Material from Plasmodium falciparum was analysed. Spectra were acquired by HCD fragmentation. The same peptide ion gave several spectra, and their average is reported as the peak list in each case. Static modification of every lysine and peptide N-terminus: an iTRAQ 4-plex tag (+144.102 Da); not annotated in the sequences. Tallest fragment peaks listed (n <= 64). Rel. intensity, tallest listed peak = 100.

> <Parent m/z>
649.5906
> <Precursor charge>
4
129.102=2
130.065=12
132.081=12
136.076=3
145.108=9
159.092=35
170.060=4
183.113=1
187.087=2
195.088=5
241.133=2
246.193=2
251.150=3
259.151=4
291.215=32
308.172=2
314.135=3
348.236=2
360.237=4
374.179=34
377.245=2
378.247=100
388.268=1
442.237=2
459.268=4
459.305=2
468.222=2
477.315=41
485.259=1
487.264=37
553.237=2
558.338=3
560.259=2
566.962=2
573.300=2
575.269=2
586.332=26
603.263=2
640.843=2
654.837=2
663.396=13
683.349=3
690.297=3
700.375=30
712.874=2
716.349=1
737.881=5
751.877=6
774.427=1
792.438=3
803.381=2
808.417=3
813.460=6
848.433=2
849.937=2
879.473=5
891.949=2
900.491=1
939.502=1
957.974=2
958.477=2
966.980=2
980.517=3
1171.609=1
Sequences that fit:
1) NDLVNLSGVDHGHLTSEWVSK - high, 99%
Formula: C108[13C]6H179N31[15N]2O36
Theoretical neutral mass: 2594.3332 Da
Cleavages seen: 18 of 20
Assignments:
y2 378.247
y3 477.315
b3 487.264
immonium W 159.092
b2 374.179
y1 291.215
b5 700.375
b4 586.332
y4 663.396
intact tag 145.108
b13++ 751.877
b6 813.460
HG internal 195.088
y6 879.473
y2-H2O 360.237
b1 259.151
a3 459.268
y7 980.517
b12++ 683.349
a4 558.338
HL internal 251.150
b14++ 808.417
y5 792.438
y14++ 848.433
GHL internal 308.172
b17++ 966.980
b17-H2O++ iso1 958.477
y15++ 891.949
y3-H2O 459.305
y11++ 712.874
b15-H2O++ 849.937
b11++ 654.837
b17-H2O++ 957.974
b10 1171.609
b8-H2O 939.502
y5-H2O 774.427
b7 900.491